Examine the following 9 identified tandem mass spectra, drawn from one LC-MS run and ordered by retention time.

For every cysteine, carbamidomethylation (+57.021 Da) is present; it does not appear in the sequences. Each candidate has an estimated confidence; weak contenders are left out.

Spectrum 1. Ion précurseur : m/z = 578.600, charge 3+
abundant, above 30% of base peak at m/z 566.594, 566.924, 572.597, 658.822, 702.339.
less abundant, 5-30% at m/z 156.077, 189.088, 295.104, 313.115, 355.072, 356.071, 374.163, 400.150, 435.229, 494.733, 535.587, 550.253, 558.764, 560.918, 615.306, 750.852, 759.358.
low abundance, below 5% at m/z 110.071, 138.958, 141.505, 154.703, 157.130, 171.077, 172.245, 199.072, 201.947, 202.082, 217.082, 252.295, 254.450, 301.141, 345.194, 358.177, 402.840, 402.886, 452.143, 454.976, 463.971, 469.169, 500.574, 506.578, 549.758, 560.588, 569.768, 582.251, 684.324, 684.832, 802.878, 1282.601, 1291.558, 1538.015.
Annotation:
110.071	imm(H)
156.077	y1
189.088	a2
199.072	b2-H2O
202.082	internal-SN
217.082	b2
313.115	b3-H2O
358.177	y3
374.163	y6^2
400.150	b4-H2O
494.733	y8^2
506.578	y13^3
535.587	y14^3
549.758	y9-H2O^2
550.253	y9-NH3^2
558.764	y9^2
572.597	precursor-H2O^3
615.306	y10^2
658.822	y11^2
702.339	y12^2
750.852	y13-NH3^2
759.358	y13^2
802.878	y14^2
Rank 1: ESNSSLQLQHHDTTH, firm, 99%
Protein's organism: Homo sapiens
Order taken from the database: L8-Q9, H10-D12

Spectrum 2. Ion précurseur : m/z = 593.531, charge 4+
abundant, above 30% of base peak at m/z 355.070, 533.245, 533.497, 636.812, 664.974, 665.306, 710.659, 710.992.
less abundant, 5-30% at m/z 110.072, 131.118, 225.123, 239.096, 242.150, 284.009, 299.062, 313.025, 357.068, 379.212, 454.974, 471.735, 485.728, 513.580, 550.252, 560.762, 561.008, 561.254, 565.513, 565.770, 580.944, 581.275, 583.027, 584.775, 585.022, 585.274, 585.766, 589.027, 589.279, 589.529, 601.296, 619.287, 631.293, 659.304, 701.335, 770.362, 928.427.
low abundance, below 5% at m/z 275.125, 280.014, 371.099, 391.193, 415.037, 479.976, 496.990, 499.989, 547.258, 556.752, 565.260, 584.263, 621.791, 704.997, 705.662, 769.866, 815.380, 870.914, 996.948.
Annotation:
110.072	imm(H)
225.123	b2-NH3
242.150	b2
379.212	b3
485.728	b8^2
513.580	y13^3
533.245	y18^4
533.497	y18^4 iso1
547.258	y14^3
550.252	b9^2
565.260	y19^4
565.513	y19^4 iso1
565.770	y9^2
580.944	y15^3
585.766	b10^2
589.027	precursor-H2O^4
589.279	precursor-NH3^4
589.529	precursor-NH3^4 iso1
601.296	y10^2
619.287	y16^3
631.293	b5
636.812	y11^2
664.974	y17^3
665.306	y17^3 iso1
701.335	y12^2
710.659	y18^3
710.992	y18^3 iso1
769.866	y13^2
815.380	b7-H2O
870.914	y15^2
928.427	y16^2
996.948	y17^2
Rank 1: LQHHDTTHEAATYGSMRPYR, firm, 99%
Protein's organism: Homo sapiens
Order taken from the database: T12-R20

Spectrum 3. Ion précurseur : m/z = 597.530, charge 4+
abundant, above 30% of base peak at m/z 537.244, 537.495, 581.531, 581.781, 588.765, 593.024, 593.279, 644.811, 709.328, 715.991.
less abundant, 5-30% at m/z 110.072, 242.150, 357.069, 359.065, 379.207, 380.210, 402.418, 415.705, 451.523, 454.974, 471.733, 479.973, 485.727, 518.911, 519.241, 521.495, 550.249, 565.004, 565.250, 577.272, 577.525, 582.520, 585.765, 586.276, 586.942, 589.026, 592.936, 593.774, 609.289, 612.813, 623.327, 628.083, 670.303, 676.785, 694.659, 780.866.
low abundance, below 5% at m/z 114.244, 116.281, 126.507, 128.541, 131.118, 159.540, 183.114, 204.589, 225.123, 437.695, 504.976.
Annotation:
110.072	imm(H)
225.123	b2-NH3
242.150	b2
379.207	b3
485.727	b8^2
518.911	y13^3
537.244	y18^4
537.495	y18^4 iso1
550.249	b9^2
565.250	y9-NH3^2
581.531	precursor-CH4SO^4
581.781	precursor-CH4SO^4 iso1
585.765	b10^2
586.276	y15^3
593.024	precursor-H2O^4
593.279	precursor-NH3^4
609.289	y10^2
612.813	y11-CH4SO^2
644.811	y11^2
670.303	y17^3
709.328	y12^2
715.991	y18^3
Rank 1: LQHHDTTHEAATYGSM(+15.99)RPYR, good, 90%
Protein's organism: Homo sapiens
Order taken from the database: L1-Q2, H4-D5, A11-R20

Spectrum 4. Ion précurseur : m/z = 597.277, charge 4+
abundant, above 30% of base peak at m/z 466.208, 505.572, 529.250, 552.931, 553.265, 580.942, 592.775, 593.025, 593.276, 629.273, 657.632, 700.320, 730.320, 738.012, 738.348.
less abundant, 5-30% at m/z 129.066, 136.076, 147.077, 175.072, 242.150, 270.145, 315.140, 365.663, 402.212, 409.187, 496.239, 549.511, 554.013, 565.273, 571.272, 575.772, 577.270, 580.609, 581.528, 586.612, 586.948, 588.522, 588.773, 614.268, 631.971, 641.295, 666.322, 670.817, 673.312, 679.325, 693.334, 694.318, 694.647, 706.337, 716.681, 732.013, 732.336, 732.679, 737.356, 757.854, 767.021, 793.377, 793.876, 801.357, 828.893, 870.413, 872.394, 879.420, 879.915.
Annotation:
136.076	imm(Y)
147.077	a2
175.072	b2
242.150	internal-LQ
270.145	b3-H2O
315.140	y5^2
365.663	y6^2
402.212	y4-CH4SO
409.187	y3
466.208	y4
505.572	b13^3
529.250	b14^3
552.931	b15^3
553.265	b15^3 iso1
565.273	b10-H2O^2
586.612	b16^3
586.948	b16^3 iso1
592.775	precursor-H2O^4
593.025	precursor-NH3^4
593.276	precursor-NH3^4 iso1
629.273	y5
657.632	y17^3
666.322	y6-CH4SO
693.334	b12^2
700.320	y18^3
730.320	y6
737.356	y7-CH4SO
738.012	y19^3
738.348	y19^3 iso1
757.854	b13^2
767.021	y20^3
793.377	b14^2
793.876	b14^2 iso1
801.357	y7
828.893	b15^2
870.413	b16-H2O^2
872.394	y8
879.420	b16^2
879.915	b16^2 iso1
Rank 1: SSLQLQHHDTTHEAATYGSM(+15.99)R, firm, 99%
Protein's organism: Homo sapiens
Order taken from the database: L5-H12, S19-R21

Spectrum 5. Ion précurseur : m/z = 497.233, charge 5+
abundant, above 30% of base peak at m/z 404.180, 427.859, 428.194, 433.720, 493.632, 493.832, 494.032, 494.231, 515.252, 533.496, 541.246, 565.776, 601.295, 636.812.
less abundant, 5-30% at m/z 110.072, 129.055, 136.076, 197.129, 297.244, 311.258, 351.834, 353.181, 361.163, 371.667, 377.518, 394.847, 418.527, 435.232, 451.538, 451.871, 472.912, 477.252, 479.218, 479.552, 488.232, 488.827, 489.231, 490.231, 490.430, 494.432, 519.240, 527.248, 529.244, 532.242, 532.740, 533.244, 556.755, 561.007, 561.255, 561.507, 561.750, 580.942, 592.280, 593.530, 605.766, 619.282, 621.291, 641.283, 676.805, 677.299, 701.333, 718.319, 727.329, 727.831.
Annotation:
110.072	imm(H)
136.076	imm(Y)
197.129	a2
353.181	b3
361.163	b9^3
371.667	b6^2
377.518	y9^3
404.180	b10^3
427.859	b11^3
428.194	b11^3 iso1
433.720	y7^2
435.232	y3
451.538	b12^3
451.871	b12^3 iso1
493.632	precursor-H2O^5
493.832	precursor-NH3^5
494.032	precursor-NH3^5 iso1
494.231	precursor-NH3^5 iso2
494.432	precursor-NH3^5 iso3
515.252	y8^2
532.242	b9-H2O^2
532.740	b9-H2O^2 iso1
541.246	b9^2
565.776	y9^2
580.942	y15^3
592.280	y10-H2O^2
601.295	y10^2
605.766	b10^2
619.282	y16^3
621.291	precursor^4
636.812	y11^2
641.283	b11^2
676.805	b12^2
701.333	y12^2
718.319	b13-H2O^2
727.329	b13^2
727.831	b13^2 iso1
Rank 1: (-17.03)-QLQHHDTTHEAATYGSMRPYR, firm, 99%
Protein's organism: Homo sapiens
Order taken from the database: Q1-Q3, T7-H9, G15-R18, P19-R21

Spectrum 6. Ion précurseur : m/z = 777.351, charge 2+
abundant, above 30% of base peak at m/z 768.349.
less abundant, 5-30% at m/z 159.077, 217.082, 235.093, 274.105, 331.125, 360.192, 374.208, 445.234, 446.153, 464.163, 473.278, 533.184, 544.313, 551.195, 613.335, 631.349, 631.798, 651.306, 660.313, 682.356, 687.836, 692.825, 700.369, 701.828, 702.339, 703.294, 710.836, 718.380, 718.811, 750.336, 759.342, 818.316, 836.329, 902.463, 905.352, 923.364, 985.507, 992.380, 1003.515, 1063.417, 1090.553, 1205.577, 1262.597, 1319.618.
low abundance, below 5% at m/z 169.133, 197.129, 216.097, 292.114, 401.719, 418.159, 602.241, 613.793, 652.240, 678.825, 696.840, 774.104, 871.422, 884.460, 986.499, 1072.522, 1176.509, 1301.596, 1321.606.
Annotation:
159.077	internal-AS
169.133	a2
197.129	b2
216.097	internal-GGT
217.082	y2-H2O
235.093	y2
274.105	y3-H2O
292.114	y3
331.125	y4-H2O
360.192	b3
374.208	internal-PYL
446.153	y5-H2O
464.163	y5
473.278	b4
533.184	y6-H2O
544.313	b5
551.195	y6
613.335	b6-H2O
631.349	b6
652.240	y7
700.369	b7-H2O
718.380	b7
768.349	precursor-H2O^2
818.316	y9-H2O
836.329	y9
884.460	b9-H2O
902.463	b9
905.352	y10-H2O
923.364	y10
985.507	b10-H2O
992.380	y11-H2O
1003.515	b10
1063.417	y12-H2O
1072.522	b11-H2O
1090.553	b11
1176.509	y13-H2O
1205.577	b12
1262.597	b13
1301.596	b14-H2O
1319.618	b14
Rank 1: VPYLASSPSTSDGGTD, good, 90%; PVYLASSPSTSDGGTD, speculative, 5%
Protein's organism: Homo sapiens
Order taken from the database: V1-P2, P8-S9, T15-D16

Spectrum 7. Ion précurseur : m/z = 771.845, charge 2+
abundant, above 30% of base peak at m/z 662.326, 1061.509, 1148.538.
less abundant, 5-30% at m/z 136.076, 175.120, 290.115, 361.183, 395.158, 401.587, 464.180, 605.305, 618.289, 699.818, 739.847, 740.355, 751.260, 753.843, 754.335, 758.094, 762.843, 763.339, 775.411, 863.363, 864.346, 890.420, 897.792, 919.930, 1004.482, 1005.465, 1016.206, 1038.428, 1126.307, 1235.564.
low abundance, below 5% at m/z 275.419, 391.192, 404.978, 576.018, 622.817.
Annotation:
136.076	imm(Y)
175.120	y1
290.115	b3-H2O
361.183	y3
395.158	b4
464.180	b5-H2O
605.305	y5
618.289	y12^2
662.326	y6
699.818	y13^2
751.260	b8-NH3
762.843	precursor-H2O^2
763.339	precursor-NH3^2
775.411	y7
863.363	b9-H2O
864.346	b9-NH3
1004.482	y9
1061.509	y10
1148.538	y11
1235.564	y12
Rank 1: GSYSSGNDIGPFGER, firm, 99%
Protein's organism: Homo sapiens
Order taken from the database: G1-S2, N7-D8, P11-F12, G13-E14

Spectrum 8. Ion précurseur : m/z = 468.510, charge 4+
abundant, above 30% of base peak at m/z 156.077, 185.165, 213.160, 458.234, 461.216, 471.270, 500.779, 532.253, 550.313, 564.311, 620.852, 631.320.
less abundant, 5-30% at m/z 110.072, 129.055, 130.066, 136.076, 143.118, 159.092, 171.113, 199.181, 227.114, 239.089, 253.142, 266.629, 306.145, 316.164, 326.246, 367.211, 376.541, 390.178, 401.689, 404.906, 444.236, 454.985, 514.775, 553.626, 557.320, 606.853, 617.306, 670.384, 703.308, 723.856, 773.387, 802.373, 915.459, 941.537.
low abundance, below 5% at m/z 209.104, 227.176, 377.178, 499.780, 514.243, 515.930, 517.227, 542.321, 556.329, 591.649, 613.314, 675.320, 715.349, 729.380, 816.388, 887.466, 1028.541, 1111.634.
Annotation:
110.072	imm(H)
136.076	imm(Y)
143.118	internal-VA-CO
156.077	y1
159.092	imm(W)
171.113	internal-VA
185.165	a2
199.181	internal-LI-CO
209.104	y2-H2O
213.160	b2
227.114	y2
227.176	internal-LI
266.629	y5^2
306.145	internal-AAY
316.164	y6^2
326.246	b3
376.541	b10^3
390.178	y3
461.216	y4
471.270	b9^2
515.930	y14^3
532.253	y5
553.626	y15^3
564.311	b10^2
620.852	b11^2
631.320	y6
670.384	b12^2
715.349	y13-NH3^2
723.856	y13^2
773.387	y14^2
941.537	b9
Rank 1: VLIVAGHHNWIVAAYAH, firm, 99%
Protein's organism: Homo sapiens
Order taken from the database: V1-L2, A5-N9

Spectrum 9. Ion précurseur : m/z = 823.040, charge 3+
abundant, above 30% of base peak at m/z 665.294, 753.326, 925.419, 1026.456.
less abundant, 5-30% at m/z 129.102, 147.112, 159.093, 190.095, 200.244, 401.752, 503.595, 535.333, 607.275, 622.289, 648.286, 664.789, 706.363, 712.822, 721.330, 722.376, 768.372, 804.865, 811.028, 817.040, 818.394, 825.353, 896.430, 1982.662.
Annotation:
129.102	y1-H2O
147.112	y1
159.093	imm(W)
607.275	b11^2
622.289	y5
664.789	b12^2
712.822	b13-NH3^2
721.330	b13^2
753.326	y6
768.372	b8
817.040	precursor-H2O^3
896.430	b9
925.419	y8
1026.456	y9
Rank 1: TGHTNGSIQMWDLTTAMDM(+15.99)VNK, good, 90%
Protein's organism: Homo sapiens
Order taken from the database: T1-I8, M10-W11, T15-A16, D18-N21

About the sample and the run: Species sampled: Homo sapiens. Precursor fragmentation: HCD.